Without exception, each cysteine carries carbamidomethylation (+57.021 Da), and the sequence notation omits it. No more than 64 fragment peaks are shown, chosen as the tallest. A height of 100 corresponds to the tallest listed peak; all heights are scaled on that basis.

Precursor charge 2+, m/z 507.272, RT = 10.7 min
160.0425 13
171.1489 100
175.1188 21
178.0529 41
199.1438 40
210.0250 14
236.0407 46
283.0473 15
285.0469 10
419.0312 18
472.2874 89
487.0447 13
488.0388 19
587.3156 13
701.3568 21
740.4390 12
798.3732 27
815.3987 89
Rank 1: VVNNDPTVR [99%]
Modifications: none | Calculated monoisotopic mass: 1012.5302 Da | Explained intensity: 66% | Backbone bonds with an ion: 5 of 8 | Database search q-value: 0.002
Assignments:
160.0425 13 unassigned
171.1489 100 a2+
175.1188 21 y1+
178.0529 41 unassigned
199.1438 40 b2+
210.0250 14 unassigned
236.0407 46 unassigned
283.0473 15 unassigned
285.0469 10 unassigned
419.0312 18 unassigned
472.2874 89 y4+
487.0447 13 unassigned
488.0388 19 unassigned
587.3156 13 y5+
701.3568 21 y6+
740.4390 12 unassigned
798.3732 27 y7-NH3+
815.3987 89 y7+

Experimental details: Sample details: material: biological traces on historical clothing; extract: SDS-PAGE single band, trypsin digest. Proteolysis: trypsin. Run on Orbitrap Astral.